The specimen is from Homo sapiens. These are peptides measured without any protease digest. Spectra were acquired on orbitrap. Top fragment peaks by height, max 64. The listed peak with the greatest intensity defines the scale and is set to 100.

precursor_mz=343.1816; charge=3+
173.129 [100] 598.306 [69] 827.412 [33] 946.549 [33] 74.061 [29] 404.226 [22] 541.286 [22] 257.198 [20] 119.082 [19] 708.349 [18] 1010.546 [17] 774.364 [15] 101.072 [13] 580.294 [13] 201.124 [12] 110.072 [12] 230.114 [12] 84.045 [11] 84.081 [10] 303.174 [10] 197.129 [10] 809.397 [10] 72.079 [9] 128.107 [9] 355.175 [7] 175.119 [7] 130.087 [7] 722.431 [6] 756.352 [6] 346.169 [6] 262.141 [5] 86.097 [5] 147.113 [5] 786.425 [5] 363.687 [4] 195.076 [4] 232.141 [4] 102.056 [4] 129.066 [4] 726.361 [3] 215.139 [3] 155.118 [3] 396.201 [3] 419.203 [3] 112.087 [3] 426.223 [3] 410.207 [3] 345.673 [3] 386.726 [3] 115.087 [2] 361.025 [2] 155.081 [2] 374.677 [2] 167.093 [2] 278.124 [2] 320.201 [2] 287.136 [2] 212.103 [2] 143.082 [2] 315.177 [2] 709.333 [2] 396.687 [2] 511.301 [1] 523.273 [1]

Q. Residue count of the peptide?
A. Residue count: 10.

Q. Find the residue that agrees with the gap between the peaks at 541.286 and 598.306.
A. Observed 57.020, residue mass 57.021, matched to glycine (G).

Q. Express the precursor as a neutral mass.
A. The calculation (m/z − 1.00728) × 3 returns 1026.523 Da.

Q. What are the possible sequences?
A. TVTQGHTAGR (high)

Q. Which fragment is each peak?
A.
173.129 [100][a2] 598.306 [69][y6] 827.412 [33][y8] 946.549 [33][?] 74.061 [29][a1] 404.226 [22][y4] 541.286 [22][y5] 257.198 [20][?] 119.082 [19][?] 708.349 [18][y7-H2O] 1010.546 [17][?] 774.364 [15][?] 101.072 [13][imm Q] 580.294 [13][y6-H2O] 201.124 [12][b2] 110.072 [12][imm H] 230.114 [12][TQ internal] 84.045 [11][imm Q-NH3] 84.081 [10][?] 303.174 [10][y3] 197.129 [10][?] 809.397 [10][y8-H2O] 72.079 [9][imm V] 128.107 [9][?] 355.175 [7][y7-NH3++] 175.119 [7][y1] 130.087 [7][?] 722.431 [6][?] 756.352 [6][?] 346.169 [6][?] 262.141 [5][y5-H2O++] 86.097 [5][?] 147.113 [5][?] 786.425 [5][?] 363.687 [4][y7++] 195.076 [4][?] 232.141 [4][y2] 102.056 [4][?] 129.066 [4][AG internal] 726.361 [3][y7] 215.139 [3][?] 155.118 [3][?] 396.201 [3][?] 419.203 [3][?] 112.087 [3][imm R-NH3] 426.223 [3][?] 410.207 [3][?] 345.673 [3][?] 386.726 [3][?] 115.087 [2][?] 361.025 [2][?] 155.081 [2][?] 374.677 [2][?] 167.093 [2][?] 278.124 [2][?] 320.201 [2][?] 287.136 [2][TQG internal] 212.103 [2][TQ-H2O internal] 143.082 [2][?] 315.177 [2][?] 709.333 [2][y7-NH3] 396.687 [2][?] 511.301 [1][?] 523.273 [1][y5-H2O]

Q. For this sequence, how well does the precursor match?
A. m/z (calc) = 343.1808; error = +2.2 ppm.

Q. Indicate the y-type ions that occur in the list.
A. y1, y2, y3, y4, y5, y6, y7 and y8.